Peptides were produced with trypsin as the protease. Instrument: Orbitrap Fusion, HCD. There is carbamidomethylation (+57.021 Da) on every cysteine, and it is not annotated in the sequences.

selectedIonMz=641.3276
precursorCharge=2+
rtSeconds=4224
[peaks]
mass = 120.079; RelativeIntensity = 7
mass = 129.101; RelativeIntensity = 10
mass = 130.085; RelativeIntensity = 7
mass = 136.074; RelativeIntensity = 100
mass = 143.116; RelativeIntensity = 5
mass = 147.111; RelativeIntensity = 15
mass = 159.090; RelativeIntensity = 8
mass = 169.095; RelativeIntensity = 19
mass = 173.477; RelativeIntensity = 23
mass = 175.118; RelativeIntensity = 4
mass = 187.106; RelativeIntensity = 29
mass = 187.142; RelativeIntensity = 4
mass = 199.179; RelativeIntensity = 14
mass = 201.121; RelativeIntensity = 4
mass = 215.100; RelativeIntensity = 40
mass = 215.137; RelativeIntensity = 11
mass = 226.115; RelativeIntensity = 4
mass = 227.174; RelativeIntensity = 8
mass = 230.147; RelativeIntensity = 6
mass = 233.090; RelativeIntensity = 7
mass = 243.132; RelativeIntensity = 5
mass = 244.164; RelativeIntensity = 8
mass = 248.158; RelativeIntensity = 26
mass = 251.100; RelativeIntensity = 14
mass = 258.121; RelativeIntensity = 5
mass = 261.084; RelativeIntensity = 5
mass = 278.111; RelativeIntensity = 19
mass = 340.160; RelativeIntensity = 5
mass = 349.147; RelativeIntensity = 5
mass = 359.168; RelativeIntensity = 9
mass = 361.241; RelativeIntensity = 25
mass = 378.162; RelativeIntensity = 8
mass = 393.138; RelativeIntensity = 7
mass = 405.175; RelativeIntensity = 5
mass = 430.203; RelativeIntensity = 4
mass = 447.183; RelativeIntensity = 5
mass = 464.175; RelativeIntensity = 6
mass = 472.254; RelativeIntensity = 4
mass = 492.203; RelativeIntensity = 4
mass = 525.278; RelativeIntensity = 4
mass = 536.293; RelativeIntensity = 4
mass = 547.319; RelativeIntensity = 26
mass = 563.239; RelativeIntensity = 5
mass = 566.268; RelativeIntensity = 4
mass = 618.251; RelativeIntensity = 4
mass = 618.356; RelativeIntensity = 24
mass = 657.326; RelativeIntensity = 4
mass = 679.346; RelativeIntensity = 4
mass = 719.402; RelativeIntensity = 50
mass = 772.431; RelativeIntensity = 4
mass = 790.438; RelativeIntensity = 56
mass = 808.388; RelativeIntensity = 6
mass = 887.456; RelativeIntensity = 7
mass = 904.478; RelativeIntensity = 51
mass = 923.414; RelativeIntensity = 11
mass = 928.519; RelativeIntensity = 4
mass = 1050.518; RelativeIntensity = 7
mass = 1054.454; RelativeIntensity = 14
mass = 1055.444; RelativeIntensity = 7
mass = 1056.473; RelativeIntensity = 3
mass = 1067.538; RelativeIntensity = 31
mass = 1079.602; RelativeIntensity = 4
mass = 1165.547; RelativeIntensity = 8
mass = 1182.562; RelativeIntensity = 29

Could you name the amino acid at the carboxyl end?
Lysine, symbol K.

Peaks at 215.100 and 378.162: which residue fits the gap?
The peaks are 163.062 apart, matching tyrosine (Y) with residue mass 163.063.

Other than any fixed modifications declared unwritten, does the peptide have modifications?
None.

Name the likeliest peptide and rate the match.
VDYNATAWLTK
Conf.: 0.99

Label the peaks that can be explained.
y1: 147.111
y2: 248.158
y3: 361.241
y4: 547.319
y5: 618.356
y6: 719.402
y7: 790.438
y8: 904.478
y9: 1067.538
y10: 1182.562
b2: 215.100
b3: 378.162
b4: 492.203
b5: 563.239
y1-H2O: 129.101
y1-NH3: 130.085
y2-H2O: 230.147
y7-H2O: 772.431
y8-NH3: 887.456
y9-NH3: 1050.518
y10-NH3: 1165.547
a2: 187.106
int. LT-CO: 187.142
int. LT: 215.137
int. AW: 258.121
int. YN: 278.111
int. YNA: 349.147
int. TAW: 359.168
int. DYN: 393.138
int. ATAW: 430.203
int. DYNA: 464.175
int. TAWL: 472.254
Imm-Y: 136.074
Imm-W: 159.090

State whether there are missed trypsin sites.
No, none.